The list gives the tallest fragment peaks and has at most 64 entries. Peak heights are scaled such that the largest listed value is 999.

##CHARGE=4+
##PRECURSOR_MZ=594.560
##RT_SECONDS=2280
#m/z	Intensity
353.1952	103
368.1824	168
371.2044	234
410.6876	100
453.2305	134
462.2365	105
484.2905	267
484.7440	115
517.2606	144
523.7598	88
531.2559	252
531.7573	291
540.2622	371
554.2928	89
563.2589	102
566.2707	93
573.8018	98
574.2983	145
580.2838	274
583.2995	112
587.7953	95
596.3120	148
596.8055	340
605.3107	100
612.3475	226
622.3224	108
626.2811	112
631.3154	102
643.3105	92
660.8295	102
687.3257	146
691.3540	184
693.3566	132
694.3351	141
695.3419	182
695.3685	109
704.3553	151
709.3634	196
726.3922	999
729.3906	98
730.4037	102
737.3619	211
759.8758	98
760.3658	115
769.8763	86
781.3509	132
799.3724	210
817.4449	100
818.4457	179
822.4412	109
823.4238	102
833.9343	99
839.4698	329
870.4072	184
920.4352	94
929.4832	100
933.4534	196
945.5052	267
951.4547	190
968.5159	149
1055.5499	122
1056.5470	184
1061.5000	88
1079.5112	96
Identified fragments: y3 = 371.2044 | y4 = 484.2905 | y5 = 612.3475 | y6 = 726.3922 | y7 = 839.4698 | y8 = 968.5159 | y9 = 1055.5499 | b6 = 781.3509 | b8 = 951.4547 | b9 = 1079.5112 | b9²⁺ = 540.2622 | b10²⁺ = 596.8055 | b11²⁺ = 660.8295 | b12²⁺ = 704.3553 | b16³⁺ = 631.3154 | y3-H2O = 353.1952 | y6-NH3 = 709.3634 | y7-NH3 = 822.4412 | y10-H2O²⁺ = 583.2995 | b5-H2O = 626.2811 | b7-H2O²⁺ = 410.6876 | b8-H2O = 933.4534 | b9-H2O = 1061.5000 | b9-H2O²⁺ = 531.2559 | b10-H2O²⁺ = 587.7953 | b12-H2O²⁺ = 695.3419 | b13-H2O²⁺ = 759.8758 | b13-NH3²⁺ = 760.3658 | b9-H2O²⁺ isotope = 531.7573
Likeliest peptide: EEKEQHGLQLQSEINQLHSK [99%]
Monoisotopic mass: 2374.1877 Da
Bond coverage: 11 of 19
Taxon: Homo sapiens
Precursor neutral mass: 2374.211 Da
Residues whose order the peaks leave open: E1-H6, G7-L8, H18-K20

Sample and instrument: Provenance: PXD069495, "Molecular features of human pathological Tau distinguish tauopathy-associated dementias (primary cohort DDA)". The sample is from Homo sapiens. Sample details: material: cerebral cortex; clinical group: Alzheimer disease; extract: sarkosyl-insoluble fraction. Enzyme: trypsin. The mass spectrometer used for acquisition was timsTOF Pro.